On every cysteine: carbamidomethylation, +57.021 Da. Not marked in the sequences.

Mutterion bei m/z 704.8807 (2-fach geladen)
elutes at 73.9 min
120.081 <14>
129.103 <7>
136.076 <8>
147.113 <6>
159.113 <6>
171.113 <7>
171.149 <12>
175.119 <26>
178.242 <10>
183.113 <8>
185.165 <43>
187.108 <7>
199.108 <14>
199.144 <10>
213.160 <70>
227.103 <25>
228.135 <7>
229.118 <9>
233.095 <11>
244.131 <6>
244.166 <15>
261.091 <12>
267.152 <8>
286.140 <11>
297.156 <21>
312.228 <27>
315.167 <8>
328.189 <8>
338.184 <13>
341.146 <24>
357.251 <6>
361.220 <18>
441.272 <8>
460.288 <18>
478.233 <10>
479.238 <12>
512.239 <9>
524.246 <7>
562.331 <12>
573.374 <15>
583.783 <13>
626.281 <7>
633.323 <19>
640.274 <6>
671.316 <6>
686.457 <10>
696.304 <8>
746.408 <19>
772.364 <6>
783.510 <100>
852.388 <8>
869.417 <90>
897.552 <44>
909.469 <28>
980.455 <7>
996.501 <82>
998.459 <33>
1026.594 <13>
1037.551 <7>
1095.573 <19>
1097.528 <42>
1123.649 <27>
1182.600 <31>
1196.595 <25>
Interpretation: VLVVEPTFGEYR (0.99)
Elemental formula: C66H101N15O19 | Mass error: +5.0 ppm | Intensity explained: 36% | Backbone bonds with an ion: 9 of 11 | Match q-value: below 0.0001
Assigned peaks: imm F (120.081); imm Y (136.076); y1 (175.119); a2 (185.165); b2 (213.160); b3 (312.228); VVE internal (328.189); y2 (338.184); LVVE internal (441.272); y4 (524.246); y5 (671.316); y6 (772.364); y7-NH3 (852.388); y7 (869.417); y8-H2O (980.455); y8 (998.459); y9 (1097.528); y10 (1196.595)
Probable co-eluting peptide: AGVSVSYLSEIER/2 at m/z 705.37, with b3 (228.135); b4 (315.167); y5 (633.323); y6 (746.408); y7 (909.469); y8 (996.501); y9 (1095.573); y10 (1182.600)

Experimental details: Biological source: Moorella thermoacetica ATCC 39073. Sample conditions: strain: ATCC 39073. The proteins underwent trypsin digestion. These are HCD spectra acquired on Orbitrap Fusion Lumos.